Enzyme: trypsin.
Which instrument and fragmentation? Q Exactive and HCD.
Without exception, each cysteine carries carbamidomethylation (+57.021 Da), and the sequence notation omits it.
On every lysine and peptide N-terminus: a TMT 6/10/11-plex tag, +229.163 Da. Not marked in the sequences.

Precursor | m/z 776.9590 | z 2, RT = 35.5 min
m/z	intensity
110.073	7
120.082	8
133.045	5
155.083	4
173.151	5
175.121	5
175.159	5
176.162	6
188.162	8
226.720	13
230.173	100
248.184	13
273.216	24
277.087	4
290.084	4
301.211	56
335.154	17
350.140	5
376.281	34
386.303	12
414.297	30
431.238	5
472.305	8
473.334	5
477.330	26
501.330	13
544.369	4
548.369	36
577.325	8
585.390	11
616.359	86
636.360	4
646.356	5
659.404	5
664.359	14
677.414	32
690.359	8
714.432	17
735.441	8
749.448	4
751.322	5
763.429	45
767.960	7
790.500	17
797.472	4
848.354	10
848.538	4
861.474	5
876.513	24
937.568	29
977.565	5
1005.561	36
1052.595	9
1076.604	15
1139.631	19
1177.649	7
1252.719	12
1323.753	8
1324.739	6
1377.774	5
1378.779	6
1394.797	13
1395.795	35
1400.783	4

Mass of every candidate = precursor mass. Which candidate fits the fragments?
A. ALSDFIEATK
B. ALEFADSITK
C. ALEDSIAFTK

Candidate A.

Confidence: confident
Marked peaks:
m/z 120.082: F immonium
m/z 230.173: intact tag
m/z 273.216: a1
m/z 301.211: b1
m/z 350.140: int SDF
m/z 376.281: y1
m/z 386.303: a2
m/z 414.297: b2
m/z 473.334: a3
m/z 477.330: y2
m/z 501.330: b3
m/z 548.369: y3
m/z 616.359: b4
m/z 659.404: y4-18
m/z 677.414: y4
m/z 735.441: a5
m/z 763.429: b5
m/z 767.960: precursor-18^2
m/z 790.500: y5
m/z 876.513: b6
m/z 937.568: y6
m/z 977.565: a7
m/z 1005.561: b7
m/z 1052.595: y7
m/z 1076.604: b8
m/z 1139.631: y8
m/z 1177.649: b9
m/z 1252.719: y9